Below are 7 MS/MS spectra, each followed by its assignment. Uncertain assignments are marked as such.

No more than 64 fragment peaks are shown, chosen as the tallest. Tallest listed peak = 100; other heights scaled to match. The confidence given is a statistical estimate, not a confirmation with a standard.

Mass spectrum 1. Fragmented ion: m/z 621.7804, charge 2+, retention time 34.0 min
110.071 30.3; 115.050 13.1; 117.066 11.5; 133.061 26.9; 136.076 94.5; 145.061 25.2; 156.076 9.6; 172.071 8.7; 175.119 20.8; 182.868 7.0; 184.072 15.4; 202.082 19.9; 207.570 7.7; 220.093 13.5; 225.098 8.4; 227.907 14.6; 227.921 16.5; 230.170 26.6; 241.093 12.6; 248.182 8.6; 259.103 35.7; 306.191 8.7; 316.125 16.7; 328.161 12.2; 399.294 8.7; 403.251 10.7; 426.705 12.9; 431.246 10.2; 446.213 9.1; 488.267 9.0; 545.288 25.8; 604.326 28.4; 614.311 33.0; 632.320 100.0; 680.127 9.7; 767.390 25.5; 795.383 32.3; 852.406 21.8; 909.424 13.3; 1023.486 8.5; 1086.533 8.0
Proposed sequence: (tmt)-GGSGGSYGGGGSGG
Chance of being right: 0.99
Also possible: none close
Backbone bonds with an ion: 9 of 13; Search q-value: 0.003; Protein: Keratin, type I cytoskeletal 9 (KRT9, P35527); Neutral mass: 1241.546 Da
Peak labels: 632.320 is b6 | 136.076 is imm Y | 259.103 is y4-H2O | 614.311 is b6-H2O | 795.383 is b7 | 604.326 is a6 | 133.061 is y2 | 230.170 is cleaved tag | 545.288 is b5 | 767.390 is a7 | 145.061 is internal-GS | 852.406 is b8 | 202.082 is y3-H2O | 316.125 is y5-H2O | 220.093 is y3 | 909.424 is b9 | 115.050 is y2-H2O | 117.066 is internal-GS-CO | 403.251 is a3 | 431.246 is b3 | 488.267 is b4 | 172.071 is internal-GGG

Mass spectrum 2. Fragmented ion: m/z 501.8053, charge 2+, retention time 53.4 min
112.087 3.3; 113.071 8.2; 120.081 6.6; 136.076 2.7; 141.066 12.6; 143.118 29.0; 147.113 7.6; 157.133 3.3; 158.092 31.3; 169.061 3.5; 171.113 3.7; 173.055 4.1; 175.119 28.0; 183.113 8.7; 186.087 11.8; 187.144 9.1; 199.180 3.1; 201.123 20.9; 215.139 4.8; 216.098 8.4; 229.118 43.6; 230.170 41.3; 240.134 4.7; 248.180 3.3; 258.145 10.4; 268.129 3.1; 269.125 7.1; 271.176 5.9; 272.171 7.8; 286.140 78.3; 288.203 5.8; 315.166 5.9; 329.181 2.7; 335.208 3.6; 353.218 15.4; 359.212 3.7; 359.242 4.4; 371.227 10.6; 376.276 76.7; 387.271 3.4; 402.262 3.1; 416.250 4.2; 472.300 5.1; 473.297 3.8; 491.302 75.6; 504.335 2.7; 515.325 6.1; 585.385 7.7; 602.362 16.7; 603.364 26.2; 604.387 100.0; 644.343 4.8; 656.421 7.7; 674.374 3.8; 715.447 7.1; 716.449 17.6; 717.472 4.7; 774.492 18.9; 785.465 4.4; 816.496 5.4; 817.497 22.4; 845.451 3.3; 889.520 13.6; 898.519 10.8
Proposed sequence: IDGIIDK(tmt)
Chance of being right: 0.98
Also possible: none close
Backbone bonds with an ion: 6 of 6; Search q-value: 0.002; Neutral mass: 1001.596 Da
Peak labels: 604.387 is y3 | 286.140 is b3 | 376.276 is y1 | 491.302 is y2 | 229.118 is b2 | 230.170 is cleaved tag | 143.118 is internal-GI-CO | 201.123 is a2 | 774.492 is y5 | 889.520 is y6 | 258.145 is a3 | 717.472 is y4 | 359.242 is y4²⁺ | 173.055 is internal-DG | 473.297 is y2-H2O | 171.113 is internal-GI | 268.129 is b3-H2O

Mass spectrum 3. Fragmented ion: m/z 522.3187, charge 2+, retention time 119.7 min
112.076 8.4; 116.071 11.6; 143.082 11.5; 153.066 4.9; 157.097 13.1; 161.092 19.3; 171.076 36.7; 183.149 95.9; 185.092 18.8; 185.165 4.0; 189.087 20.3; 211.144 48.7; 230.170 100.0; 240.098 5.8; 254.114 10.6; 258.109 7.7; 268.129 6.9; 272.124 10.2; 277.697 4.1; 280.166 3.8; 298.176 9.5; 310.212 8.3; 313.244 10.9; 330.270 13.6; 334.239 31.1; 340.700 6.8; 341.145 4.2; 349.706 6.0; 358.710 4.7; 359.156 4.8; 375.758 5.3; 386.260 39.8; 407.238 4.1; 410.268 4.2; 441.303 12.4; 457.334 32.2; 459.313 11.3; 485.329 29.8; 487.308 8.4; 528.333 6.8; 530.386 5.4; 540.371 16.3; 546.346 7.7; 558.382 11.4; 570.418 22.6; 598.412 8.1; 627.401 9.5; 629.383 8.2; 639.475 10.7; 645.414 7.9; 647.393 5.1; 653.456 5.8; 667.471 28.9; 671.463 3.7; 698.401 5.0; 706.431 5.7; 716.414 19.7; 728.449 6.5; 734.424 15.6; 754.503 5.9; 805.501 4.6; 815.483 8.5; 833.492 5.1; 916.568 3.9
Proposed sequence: SPLVSPSK(tmt)
Chance of being right: 0.40
Also possible: other (0.60)
Neutral mass: 1042.623 Da
Peak labels: 230.170 is cleaved tag | 185.092 is b2 | 157.097 is a2 | 298.176 is b3 | 629.383 is y4-H2O | 728.449 is y5-H2O | 647.393 is y4 | 280.166 is b3-H2O

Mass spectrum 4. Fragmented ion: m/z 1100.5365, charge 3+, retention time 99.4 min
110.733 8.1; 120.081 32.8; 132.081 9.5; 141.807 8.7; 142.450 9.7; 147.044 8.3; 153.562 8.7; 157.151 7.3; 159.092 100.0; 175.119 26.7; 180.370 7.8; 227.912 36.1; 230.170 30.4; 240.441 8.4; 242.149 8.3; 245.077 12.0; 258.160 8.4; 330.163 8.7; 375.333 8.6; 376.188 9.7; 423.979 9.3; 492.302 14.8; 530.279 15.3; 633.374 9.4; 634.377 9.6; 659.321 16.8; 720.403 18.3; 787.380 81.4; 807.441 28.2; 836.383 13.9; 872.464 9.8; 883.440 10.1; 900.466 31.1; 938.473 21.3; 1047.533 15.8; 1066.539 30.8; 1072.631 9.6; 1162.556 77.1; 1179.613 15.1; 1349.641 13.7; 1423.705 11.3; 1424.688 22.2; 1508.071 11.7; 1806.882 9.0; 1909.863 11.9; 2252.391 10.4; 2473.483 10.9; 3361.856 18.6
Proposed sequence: (tmt)-ANDEQIFDWVEANLDEIQMSSPTFLR isolated at M+2
Chance of being right: 0.95
Also possible: none close
Backbone bonds with an ion: 14 of 25; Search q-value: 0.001; Protein: Eukaryotic translation initiation factor 4 gamma 3 (EIF4G3, O43432); Neutral mass: 3298.588 Da (M+2 peak)
Peak labels: 159.092 is imm W | 787.380 is b5 | 1162.556 is b8 | 120.081 is imm F | 900.466 is b6 | 1066.539 is y9 | 230.170 is cleaved tag | 807.441 is y7 | 175.119 is y1 | 938.473 is y8 | 720.403 is y6 | 659.321 is b4 | 1047.533 is b7 | 530.279 is b3 | 1179.613 is y10 | 245.077 is internal-DE | 1423.705 is y12 | 883.440 is b6-NH3 | 872.464 is a6 | 376.188 is internal-IFD | 634.377 is y5 M+1 | 633.374 is y5 | 242.149 is internal-QI

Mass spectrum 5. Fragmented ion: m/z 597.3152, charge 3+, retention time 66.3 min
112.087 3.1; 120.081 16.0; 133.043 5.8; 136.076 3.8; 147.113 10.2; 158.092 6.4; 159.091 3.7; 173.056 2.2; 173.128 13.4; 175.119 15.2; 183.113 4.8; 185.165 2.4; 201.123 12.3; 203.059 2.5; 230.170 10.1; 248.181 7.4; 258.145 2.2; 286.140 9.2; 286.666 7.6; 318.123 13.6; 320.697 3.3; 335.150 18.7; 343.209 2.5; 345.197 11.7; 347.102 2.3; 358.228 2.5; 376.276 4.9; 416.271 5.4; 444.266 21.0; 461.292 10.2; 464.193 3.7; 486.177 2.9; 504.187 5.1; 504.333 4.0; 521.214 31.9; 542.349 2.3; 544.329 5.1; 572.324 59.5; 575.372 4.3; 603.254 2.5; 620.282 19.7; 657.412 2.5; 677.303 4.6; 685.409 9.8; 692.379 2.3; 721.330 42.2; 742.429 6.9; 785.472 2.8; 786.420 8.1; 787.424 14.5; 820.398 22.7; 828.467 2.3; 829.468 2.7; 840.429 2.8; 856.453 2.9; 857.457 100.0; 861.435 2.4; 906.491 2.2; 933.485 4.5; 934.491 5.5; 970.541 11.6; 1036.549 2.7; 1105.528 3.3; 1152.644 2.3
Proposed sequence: (tmt)-DVQIGDIVTVGEC(cam)R
Chance of being right: 0.99
Also possible: none close
Backbone bonds with an ion: 13 of 13; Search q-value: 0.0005; Protein: Small ribosomal subunit protein uS17 (RPS11, P62280); Neutral mass: 1788.924 Da
Peak labels: 857.457 is b6 | 572.324 is b3 | 721.330 is y6 | 521.214 is y4 | 820.398 is y7 | 444.266 is b2 | 620.282 is y5 | 335.150 is y2 | 175.119 is y1 | 318.123 is y2-NH3 | 173.128 is internal-VT-CO | 201.123 is internal-VT | 345.197 is b1 | 970.541 is b7 | 230.170 is cleaved tag | 685.409 is b4 | 286.140 is internal-IGD | 742.429 is b5 | 158.092 is y1-NH3 | 133.043 is imm C(cam) | 416.271 is a2 | 504.187 is y4-NH3 | 544.329 is a3 | 183.113 is internal-VT-H2O | 933.485 is y8 | 464.193 is y3 | 1105.528 is y10 | 112.087 is imm R-NH3 | 840.429 is b6-NH3 | 657.412 is a4 | 603.254 is y5-NH3 | 1152.644 is b9-H2O | 347.102 is internal-GEC(cam) | 258.145 is internal-TVG | 173.056 is internal-GD

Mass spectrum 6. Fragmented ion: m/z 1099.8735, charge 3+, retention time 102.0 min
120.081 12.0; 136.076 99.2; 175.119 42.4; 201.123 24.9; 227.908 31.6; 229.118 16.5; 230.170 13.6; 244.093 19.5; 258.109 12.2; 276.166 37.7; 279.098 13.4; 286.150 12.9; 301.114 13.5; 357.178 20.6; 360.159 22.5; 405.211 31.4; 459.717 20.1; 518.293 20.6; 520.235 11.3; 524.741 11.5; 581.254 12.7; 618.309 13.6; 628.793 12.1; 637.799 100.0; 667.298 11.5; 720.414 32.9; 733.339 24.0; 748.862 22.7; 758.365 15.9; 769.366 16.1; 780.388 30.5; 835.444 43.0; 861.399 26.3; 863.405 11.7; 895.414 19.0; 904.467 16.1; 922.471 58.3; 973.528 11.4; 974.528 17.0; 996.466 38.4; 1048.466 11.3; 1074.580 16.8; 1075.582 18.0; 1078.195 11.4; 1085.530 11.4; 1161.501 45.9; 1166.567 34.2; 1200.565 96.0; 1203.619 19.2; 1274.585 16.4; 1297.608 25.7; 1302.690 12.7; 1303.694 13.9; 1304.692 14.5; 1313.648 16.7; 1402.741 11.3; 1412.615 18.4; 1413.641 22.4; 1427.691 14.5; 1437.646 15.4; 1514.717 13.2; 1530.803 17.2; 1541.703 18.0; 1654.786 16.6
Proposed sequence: unknown
Neutral mass: 3296.599 Da

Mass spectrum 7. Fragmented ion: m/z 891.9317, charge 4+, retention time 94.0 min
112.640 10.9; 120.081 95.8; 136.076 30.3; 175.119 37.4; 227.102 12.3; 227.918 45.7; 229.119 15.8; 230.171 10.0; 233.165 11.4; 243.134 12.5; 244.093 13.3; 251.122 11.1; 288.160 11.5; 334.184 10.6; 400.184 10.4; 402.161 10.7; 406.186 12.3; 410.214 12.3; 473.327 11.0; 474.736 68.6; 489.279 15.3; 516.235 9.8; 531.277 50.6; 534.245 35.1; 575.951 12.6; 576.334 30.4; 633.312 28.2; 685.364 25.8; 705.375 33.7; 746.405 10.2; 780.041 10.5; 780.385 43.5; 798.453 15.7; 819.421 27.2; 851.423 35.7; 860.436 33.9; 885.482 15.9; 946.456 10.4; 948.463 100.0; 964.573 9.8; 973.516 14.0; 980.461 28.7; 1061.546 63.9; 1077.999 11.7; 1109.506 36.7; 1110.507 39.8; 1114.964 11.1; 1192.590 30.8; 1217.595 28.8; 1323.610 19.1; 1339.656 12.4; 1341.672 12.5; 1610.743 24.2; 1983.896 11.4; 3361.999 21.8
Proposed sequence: (tmt)-FAQENELMFLETSALTGENVEEAFVQC(cam)AR isolated at M+2
Chance of being right: 0.85
Also possible: (tmt)-FAQENELMFLETSALTGEN(deam)VEEAFVQC(cam)AR isolated at M+1 (0.10)
The 1 Da shift has two readings: isotope or deamidation.
Backbone bonds with an ion: 15 of 28; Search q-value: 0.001; Protein: Ras-related protein Rab-4A (RAB4A, P20338); Neutral mass: 3563.698 Da (M+2 peak)
Peak labels (best match): 948.463 is b6 | 120.081 is imm F | 1061.546 is b7 | 780.385 is y6 | 1110.507 is y9 M+1 | 175.119 is y1 | 1109.506 is y9 | 851.423 is y7 | 534.245 is y4 | 705.375 is b4 | 1192.590 is b8 | 576.334 is b3 | 980.461 is y8 | 633.312 is y5 | 819.421 is b5 | 229.119 is internal-VE | 244.093 is internal-EN | 243.134 is internal-EL | 1339.656 is b9 | 406.186 is y3 | 402.161 is internal-TGEN | 400.184 is internal-GENV | 230.171 is cleaved tag | 516.235 is y4-H2O

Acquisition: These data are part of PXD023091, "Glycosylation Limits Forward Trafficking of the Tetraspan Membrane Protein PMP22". This sample is of Homo sapiens origin. Recorded for this sample: strain: HEK293; material: cell lysate; treatment: anti-myc co-immunoprecipitation (PMP22 bait); extract: anti-myc immunoprecipitate; method: TMT 6-plex, MudPIT LC-MS/MS. The proteins underwent trypsin digestion. Spectra were acquired by HCD fragmentation.